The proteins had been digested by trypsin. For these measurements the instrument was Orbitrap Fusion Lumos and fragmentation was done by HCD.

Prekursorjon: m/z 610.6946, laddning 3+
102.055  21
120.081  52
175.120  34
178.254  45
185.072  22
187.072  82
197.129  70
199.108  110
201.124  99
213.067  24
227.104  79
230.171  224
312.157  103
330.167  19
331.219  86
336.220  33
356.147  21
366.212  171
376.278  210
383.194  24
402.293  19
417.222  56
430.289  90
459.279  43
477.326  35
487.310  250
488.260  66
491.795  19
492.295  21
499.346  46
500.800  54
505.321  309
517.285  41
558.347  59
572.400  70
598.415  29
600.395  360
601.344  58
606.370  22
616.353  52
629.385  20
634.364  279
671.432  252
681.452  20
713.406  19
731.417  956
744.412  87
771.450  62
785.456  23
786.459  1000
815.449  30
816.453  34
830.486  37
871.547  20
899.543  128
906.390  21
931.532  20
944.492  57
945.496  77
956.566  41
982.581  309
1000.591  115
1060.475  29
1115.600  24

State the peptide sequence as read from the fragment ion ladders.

The precursor ion at m/z 610.6946 carries charge 3+, so its neutral mass is 1829.062 Da.

We read the y series from the C-terminus, starting from water plus a proton (19.018):
y1 376.278: +357.260 = K(+229.16)
y2 505.321: +129.043 = E
y3 634.364: +129.043 = E
y4 731.417: +97.053 = P
y5 830.486: +99.069 = V
y6 931.532: +101.046 = T
Delta mass, final y ion to intact peptide (MH+): 898.54 = a stretch that the mass alone does not identify

b series (read from the N-terminus; start 1.007, a proton):
b1 331.219: +330.212 = T with the terminal +229.16
b2 430.289: +99.070 = V
b3 487.310: +57.021 = G
b4 600.395: +113.085 = L/I
b5 671.432: +71.037 = A
b6 786.459: +115.027 = D
b7 899.543: +113.084 = L/I
b8 1000.591: +101.048 = T

Match: [TMT6plex]-TVGLADITVPEEK[TMT6plex], calculated mass 1829.055 Da. Caveat: nothing in these steps tells L from I.

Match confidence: very strong, 99%
What each peak is:
b6 786.459
y4 731.417
b4 600.395
y2 505.321
b8-H2O 982.581
y3 634.364
b5 671.432
b3 487.310
intact tag 230.171
y1 376.278
y4^2 366.212
b7 899.543
b8 1000.591
internal-PE-CO 199.108
internal-DIT-H2O 312.157
internal-TV 201.124
b2 430.289
b1 331.219
internal-AD 187.072
internal-PE 227.104
internal-VP 197.129
a4 572.400
y3-H2O 616.353
y5 830.486
immonium E 102.055
internal-PEE 356.147
a7 871.547
y6 931.532
y4-H2O 713.406
internal-DIT 330.167
a2 402.293